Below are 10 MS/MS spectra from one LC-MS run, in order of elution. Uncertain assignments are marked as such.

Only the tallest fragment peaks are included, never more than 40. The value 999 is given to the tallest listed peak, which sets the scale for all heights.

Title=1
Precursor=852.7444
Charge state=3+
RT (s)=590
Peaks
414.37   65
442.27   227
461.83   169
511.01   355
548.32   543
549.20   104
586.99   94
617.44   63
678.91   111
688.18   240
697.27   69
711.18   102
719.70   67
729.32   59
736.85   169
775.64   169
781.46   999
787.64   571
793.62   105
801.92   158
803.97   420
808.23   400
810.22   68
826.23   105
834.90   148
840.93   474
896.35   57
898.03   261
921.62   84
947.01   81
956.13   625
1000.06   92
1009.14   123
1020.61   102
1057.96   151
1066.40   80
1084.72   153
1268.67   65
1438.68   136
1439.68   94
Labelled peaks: 956.13 = b16-H3PO4 2+; 787.64 = y11 2+; 548.32 = y2; 808.23 = b13-H2O 2+; 511.01 = y6 2+; 688.18 = y9 2+ or y10-H3PO4 2+; 442.27 = b1; 736.85 = y10 2+; 461.83 = y6-H3PO4 2+; 1084.72 = b8; 1057.96 = y17 2+; 1438.68 = b12-H3PO4; 1009.14 = y17-H3PO4 2+; 549.20 = y2 isotope; 1020.61 = y6; 1439.68 = b12-H3PO4 isotope; 921.62 = b15 2+ or y14-H2O 2+; 719.70 = b12-H3PO4 2+; 414.37 = a1; 1268.67 = b10; 617.44 = y3-H3PO4; 896.35 = b6
Suggested sequence: [TMTpro]-HPASAQSTPSST[Phospho]PHAS[Phospho]PK[TMTpro] - 0.45; [TMTpro]-HPASAQSTPS[Phospho]STPHAS[Phospho]PK[TMTpro] - 0.25; [TMTpro]-HPASAQSTPSS[Phospho]TPHAS[Phospho]PK[TMTpro] - 0.20
The site of the modification is ambiguous.

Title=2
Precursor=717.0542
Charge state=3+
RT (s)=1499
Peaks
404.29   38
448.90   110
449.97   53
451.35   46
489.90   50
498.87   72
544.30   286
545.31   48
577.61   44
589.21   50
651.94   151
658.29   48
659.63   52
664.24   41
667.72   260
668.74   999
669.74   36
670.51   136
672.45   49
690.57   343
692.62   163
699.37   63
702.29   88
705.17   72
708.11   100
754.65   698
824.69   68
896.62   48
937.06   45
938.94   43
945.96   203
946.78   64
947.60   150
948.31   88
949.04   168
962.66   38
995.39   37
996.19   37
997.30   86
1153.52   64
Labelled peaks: 754.65 = y11 2+; 544.30 = b3-H3PO4; 448.90 = y6 2+; 702.29 = y4; 824.69 = y13-H3PO4 2+; 1153.52 = y8; 545.31 = b3-H3PO4 isotope; 896.62 = y6; 451.35 = y1; 577.61 = y8 2+; 404.29 = b1
Suggested sequence: [TMTpro]-VGT[Phospho]PTRPC[Carbamidomethyl]PPPPGK[TMTpro] - 0.98
Modified residues: a TMTpro tag on the N-terminus, phosphorylation on T3, carbamidomethylation on C8 and a TMTpro tag on K14
Mass error: -0.2 ppm
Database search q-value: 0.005

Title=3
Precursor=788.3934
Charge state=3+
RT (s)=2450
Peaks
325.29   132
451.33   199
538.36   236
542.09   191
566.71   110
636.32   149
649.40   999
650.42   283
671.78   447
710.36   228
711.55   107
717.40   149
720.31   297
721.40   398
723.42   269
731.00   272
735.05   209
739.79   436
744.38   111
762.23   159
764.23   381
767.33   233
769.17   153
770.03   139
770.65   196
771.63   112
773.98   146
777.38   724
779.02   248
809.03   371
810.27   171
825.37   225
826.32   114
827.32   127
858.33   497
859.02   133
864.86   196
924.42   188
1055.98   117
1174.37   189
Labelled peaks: 671.78 = b10-H3PO4 2+; 720.31 = b10 2+; 538.36 = y2; 710.36 = y4; 825.37 = y5; 451.33 = y1; 924.42 = y6; 636.32 = y3-NH3 or b9-H3PO4 2+; 717.40 = y11 2+; 773.98 = y12 2+; 827.32 = b12 2+; 826.32 = y5 isotope; 566.71 = y8 2+; 711.55 = y4 isotope
Suggested sequence: [TMTpro]-SEES[Phospho]LTSLHAVDGDSK[TMTpro] - 0.80; [TMTpro]-S[Phospho]EESLTSLHAVDGDSK[TMTpro] - 0.10
The site of the modification is ambiguous.

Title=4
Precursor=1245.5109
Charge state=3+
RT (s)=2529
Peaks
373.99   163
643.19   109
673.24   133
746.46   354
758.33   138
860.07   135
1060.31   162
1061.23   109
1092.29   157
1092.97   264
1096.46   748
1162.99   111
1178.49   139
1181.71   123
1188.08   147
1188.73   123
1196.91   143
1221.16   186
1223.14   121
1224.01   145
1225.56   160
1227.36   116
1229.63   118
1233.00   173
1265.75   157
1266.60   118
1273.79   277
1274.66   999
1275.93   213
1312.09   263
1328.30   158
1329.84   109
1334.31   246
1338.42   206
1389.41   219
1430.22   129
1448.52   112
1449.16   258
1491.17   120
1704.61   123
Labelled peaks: 1096.46 = y18 2+; 746.46 = y4; 1273.79 = y22 2+; 1338.42 = y23 2+; 1060.31 = b9; 1225.56 = y21 2+; 860.07 = b7; 1181.71 = y20 2+; 643.19 = b11 2+; 1061.23 = b9 isotope
Suggested sequence: [Acetyl]-MEDPSEEAEQPSGDPGMGM[Oxidation]DSVEAGDTT[Phospho]PPTK[TMTpro] - 0.25; [Acetyl]-MEDPSEEAEQPSGDPGM[Oxidation]GMDSVEAGDT[Phospho]TPPTK[TMTpro] - 0.15; [Acetyl]-MEDPSEEAEQPSGDPGMGM[Oxidation]DSVEAGDT[Phospho]TPPTK[TMTpro] - 0.10; [Acetyl]-MEDPSEEAEQPSGDPGMGM[Oxidation]DS[Phospho]VEAGDTTPPTK[TMTpro] - 0.10
The site of the modification is ambiguous.

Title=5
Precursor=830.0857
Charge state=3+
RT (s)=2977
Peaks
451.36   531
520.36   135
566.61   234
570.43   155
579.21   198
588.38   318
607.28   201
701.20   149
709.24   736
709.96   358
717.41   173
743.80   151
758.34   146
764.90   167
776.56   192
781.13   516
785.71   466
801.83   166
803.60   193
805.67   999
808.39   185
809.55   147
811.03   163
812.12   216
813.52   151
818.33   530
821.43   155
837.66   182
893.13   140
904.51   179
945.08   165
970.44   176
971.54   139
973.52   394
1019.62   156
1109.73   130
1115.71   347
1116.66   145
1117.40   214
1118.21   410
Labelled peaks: 709.24 = y10 2+; 451.36 = y1; 973.52 = b7-H3PO4; 588.38 = y2; 566.61 = y12 3+; 607.28 = b3; 837.66 = b14-H3PO4 2+; 904.51 = b6; 970.44 = b16-H3PO4 2+; 717.41 = y3; 801.83 = b13-H3PO4 2+; 1019.62 = b16 2+; 570.43 = y2-H2O; 893.13 = y13 2+; 520.36 = b2
Suggested sequence: [TMTpro]-TNSPSIS[Phospho]PSMLSNAEHK[TMTpro] - 0.90
Modified residues: a TMTpro tag on the N-terminus, phosphorylation on S7 and a TMTpro tag on K17
Mass error: +1.1 ppm
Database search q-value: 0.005

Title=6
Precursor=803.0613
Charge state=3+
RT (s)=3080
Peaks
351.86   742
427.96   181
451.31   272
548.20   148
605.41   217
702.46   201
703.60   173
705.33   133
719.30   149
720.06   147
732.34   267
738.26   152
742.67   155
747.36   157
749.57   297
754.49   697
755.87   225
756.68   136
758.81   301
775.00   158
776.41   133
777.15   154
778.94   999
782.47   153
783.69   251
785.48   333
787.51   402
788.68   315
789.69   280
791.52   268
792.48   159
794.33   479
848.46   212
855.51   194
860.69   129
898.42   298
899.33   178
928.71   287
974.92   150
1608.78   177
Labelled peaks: 351.86 = y4 2+; 785.48 = y5-H3PO4 or b4; 898.42 = b5; 451.31 = y1; 755.87 = y11 2+; 605.41 = y3; 702.46 = y4; 899.33 = b5 isotope; 719.30 = b10 2+; 860.69 = y13 2+
Suggested sequence: [TMTpro]-TDS[Phospho]PLPLEEAST[Phospho]PPGK[TMTpro] - 0.65; [TMTpro]-TDS[Phospho]PLPLEEAS[Phospho]TPPGK[TMTpro] - 0.20
The site of the modification is ambiguous.

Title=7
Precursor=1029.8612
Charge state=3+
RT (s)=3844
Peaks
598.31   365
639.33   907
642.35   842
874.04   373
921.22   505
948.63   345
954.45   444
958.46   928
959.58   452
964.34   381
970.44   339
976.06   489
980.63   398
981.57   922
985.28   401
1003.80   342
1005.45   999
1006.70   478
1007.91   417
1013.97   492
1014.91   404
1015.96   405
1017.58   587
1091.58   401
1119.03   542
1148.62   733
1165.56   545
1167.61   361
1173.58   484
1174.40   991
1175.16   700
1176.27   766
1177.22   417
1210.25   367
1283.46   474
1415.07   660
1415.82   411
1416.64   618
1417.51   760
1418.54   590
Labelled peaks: 958.46 = y6; 639.33 = y3; 642.35 = b3; 1176.27 = b20-H3PO4 2+; 1148.62 = b9-H3PO4; 921.22 = y14 2+; 1006.70 = y16 2+; 1283.46 = y9; 959.58 = y6 isotope; 1091.58 = y18 2+; 1167.61 = b19 2+
Suggested sequence: [TMTpro]-HSLPS[Phospho]GLGLSETQITSHGFDSTK[TMTpro] - 0.45; [TMTpro]-HS[Phospho]LPSGLGLSETQITSHGFDSTK[TMTpro] - 0.30
The site of the modification is ambiguous.

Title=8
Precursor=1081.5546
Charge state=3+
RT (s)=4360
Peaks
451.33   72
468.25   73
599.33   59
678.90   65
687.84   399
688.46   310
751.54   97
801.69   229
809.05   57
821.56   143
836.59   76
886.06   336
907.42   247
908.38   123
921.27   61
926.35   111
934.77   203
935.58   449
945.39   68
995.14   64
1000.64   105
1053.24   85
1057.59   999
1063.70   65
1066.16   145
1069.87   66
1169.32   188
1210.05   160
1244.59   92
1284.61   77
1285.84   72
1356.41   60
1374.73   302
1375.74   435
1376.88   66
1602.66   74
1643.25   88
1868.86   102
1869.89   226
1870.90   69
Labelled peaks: 1057.59 = y17 2+; 687.84 = y10 2+; 1374.73 = y10; 907.42 = y5; 801.69 = b11 2+; 934.77 = b15-H3PO4 2+ or b14 2+; 821.56 = y13 2+; 908.38 = y5 isotope; 1868.86 = b14; 1244.59 = b8; 1284.61 = y21 2+; 836.59 = b13-H3PO4 2+; 451.33 = y1
Suggested sequence: [TMTpro]-LTRES[Phospho]GTDFPIPAVPPGTDPETEK[TMTpro] - 0.40; [TMTpro]-LT[Phospho]RESGTDFPIPAVPPGTDPETEK[TMTpro] - 0.30; [TMTpro]-LTRESGT[Phospho]DFPIPAVPPGTDPETEK[TMTpro] - 0.15
The site of the modification is ambiguous.

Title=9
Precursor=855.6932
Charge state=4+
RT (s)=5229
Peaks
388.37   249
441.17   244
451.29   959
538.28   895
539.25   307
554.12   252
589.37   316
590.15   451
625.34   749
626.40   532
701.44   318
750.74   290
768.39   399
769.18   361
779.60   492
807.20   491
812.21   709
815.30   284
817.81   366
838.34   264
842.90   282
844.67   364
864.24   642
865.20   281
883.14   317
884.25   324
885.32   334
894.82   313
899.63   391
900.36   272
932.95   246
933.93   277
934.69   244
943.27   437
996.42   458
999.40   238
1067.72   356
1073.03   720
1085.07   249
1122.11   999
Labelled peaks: 451.29 = y1; 538.28 = y2; 625.34 = y3; 864.24 = b14 2+; 779.60 = b13-H3PO4 2+; 996.42 = b7; 943.27 = b16 2+; 899.63 = b15 2+; 883.14 = y14 2+; 539.25 = y2 isotope; 815.30 = b14-H3PO4 2+; 933.93 = b16-H2O 2+; 838.34 = y13-H2O 2+
Suggested sequence: [TMTpro]-VSTTTDSPVS[Phospho]PAQAASPFIPVDELSSK[TMTpro] - 0.65; [TMTpro]-VSTTTDS[Phospho]PVSPAQAASPFIPVDELSSK[TMTpro] - 0.10
The site of the modification is ambiguous.

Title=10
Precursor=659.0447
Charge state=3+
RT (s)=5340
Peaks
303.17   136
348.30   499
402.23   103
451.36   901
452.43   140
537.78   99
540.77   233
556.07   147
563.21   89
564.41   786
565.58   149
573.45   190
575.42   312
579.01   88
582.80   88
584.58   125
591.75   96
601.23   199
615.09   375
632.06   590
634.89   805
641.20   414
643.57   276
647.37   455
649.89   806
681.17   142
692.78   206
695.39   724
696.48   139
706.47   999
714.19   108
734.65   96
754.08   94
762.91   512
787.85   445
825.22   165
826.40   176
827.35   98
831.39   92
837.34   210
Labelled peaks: 451.36 = y1; 695.39 = y3; 632.06 = b9-H2O 2+; 762.91 = b11 2+; 348.30 = y3 2+; 641.20 = b9 2+; 575.42 = b8-H2O 2+; 452.43 = y1 isotope; 696.48 = y3 isotope; 584.58 = b8 2+; 714.19 = b11-H3PO4 2+; 754.08 = b11-H2O 2+
Suggested sequence: [TMTpro]-SLTLPALS[Phospho]LPM[Oxidation]K[TMTpro] - 0.25; [TMTpro]-SLT[Phospho]LPALSLPM[Oxidation]K[TMTpro] - 0.25; [TMTpro]-S[Phospho]LTLPALSLPM[Oxidation]K[TMTpro] - 0.05
The site of the modification is ambiguous.

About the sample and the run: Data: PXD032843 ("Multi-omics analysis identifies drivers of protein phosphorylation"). Material from Mus musculus was analysed. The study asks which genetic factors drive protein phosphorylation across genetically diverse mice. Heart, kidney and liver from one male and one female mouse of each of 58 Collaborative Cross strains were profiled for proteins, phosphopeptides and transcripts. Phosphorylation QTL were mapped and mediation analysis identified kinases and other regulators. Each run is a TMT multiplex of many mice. Sample conditions: strain: Collaborative Cross strains (mixed in multiplex); material: kidney; treatment: fasted 6 hours; extract: Fe-NTA phosphopeptide enrichment; multiplexed samples: male and female mice of 58 Collaborative Cross strains plus pooled reference. The protease used was Lys-C. Precursor fragmentation: CID. Expect fragment mass errors of up to 0.5 m/z.